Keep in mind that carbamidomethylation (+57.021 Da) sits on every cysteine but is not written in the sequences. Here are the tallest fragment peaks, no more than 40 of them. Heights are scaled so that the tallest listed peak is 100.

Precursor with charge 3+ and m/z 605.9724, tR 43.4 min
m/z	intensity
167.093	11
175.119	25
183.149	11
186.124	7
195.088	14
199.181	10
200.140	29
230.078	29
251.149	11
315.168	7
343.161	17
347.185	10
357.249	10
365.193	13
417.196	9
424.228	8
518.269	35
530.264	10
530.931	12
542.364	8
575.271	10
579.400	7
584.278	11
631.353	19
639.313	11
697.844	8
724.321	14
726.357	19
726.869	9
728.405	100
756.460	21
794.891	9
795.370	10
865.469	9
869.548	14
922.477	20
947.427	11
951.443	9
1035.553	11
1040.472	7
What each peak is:
y1 +R	175.119
y6	518.269
y7 +I	631.353
y8 +P	728.405
y9 +H	865.469
y10 +G	922.477
y11 +L	1035.553
y15^2	697.844
y16^2 +G	726.357
y17^2 +H	794.891
y17^3	530.264
b3 +NIH	365.193
b10	951.443
y9-H2O^2	424.228
b3-H2O	347.185
b12-H2O^2	584.278
a2	200.140
internal-HG-CO	167.093
internal-HG	195.088
internal-IH	251.149
Putative peptide: NIHGGACALGHPIGASGAR
Confidence: 99%
Mods: only the fixed ones
Chemical formula: C75H122N28O23S
Matched intensity: 62%
From protein: Acetyl-CoA acetyltransferase (atoB, Q1LS84)
Position in protein: 340-358
Peptide ends: one end was not made by the enzyme
Order not fixed by the main ion series: N1-I2, G5-A8, G14-A18

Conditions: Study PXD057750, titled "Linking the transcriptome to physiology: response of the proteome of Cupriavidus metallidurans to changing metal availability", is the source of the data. Source organism: Cupriavidus metallidurans CH34. Conditions of this sample: medium: Tris-buffered mineral salt medium with sodium gluconate. Proteins were proteolysed with trypsin. For these measurements the instrument was Orbitrap Exploris 480 and fragmentation was done by HCD.